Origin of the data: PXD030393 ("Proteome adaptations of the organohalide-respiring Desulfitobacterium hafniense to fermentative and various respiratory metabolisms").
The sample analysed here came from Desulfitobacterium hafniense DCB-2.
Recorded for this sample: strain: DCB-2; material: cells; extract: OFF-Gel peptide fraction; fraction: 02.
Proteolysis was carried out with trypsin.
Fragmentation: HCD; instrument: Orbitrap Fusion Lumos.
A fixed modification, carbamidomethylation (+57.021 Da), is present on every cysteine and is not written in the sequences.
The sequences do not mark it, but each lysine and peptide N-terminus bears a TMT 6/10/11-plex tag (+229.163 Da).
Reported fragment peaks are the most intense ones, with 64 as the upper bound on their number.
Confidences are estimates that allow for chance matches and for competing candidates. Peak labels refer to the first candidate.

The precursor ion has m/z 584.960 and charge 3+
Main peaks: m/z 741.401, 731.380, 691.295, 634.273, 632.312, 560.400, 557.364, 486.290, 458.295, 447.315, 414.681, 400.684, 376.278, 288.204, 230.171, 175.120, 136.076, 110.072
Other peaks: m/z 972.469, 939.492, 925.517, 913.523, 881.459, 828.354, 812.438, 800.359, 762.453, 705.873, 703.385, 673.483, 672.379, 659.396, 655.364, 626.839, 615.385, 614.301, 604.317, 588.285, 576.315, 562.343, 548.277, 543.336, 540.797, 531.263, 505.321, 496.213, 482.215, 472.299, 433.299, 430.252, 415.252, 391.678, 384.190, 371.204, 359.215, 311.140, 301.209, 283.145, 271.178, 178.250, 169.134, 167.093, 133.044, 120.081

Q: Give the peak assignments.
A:
175.12: y1 +R
288.20: y2 +I
615.39: y5 +LVD
762.45: y6 +F
925.52: y7 +Y
359.22: b1 +E
634.27: b3 +CN[Deamidated]
691.30: b4 +G
828.35: b5 +H
414.68: b5(2+)
496.21: b6(2+) +Y
271.18: y2-NH3
800.36: a5
110.07: imm(H)
120.08: imm(F)
133.04: imm(C(cam))
136.08: imm(Y)
230.17: cleaved tag

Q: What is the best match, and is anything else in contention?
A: ECN[Deamidated]GHYFLVDIR (firm, 99%)

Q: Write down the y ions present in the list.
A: y1, y2, y5, y6 and y7.

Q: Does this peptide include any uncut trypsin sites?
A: No site was missed.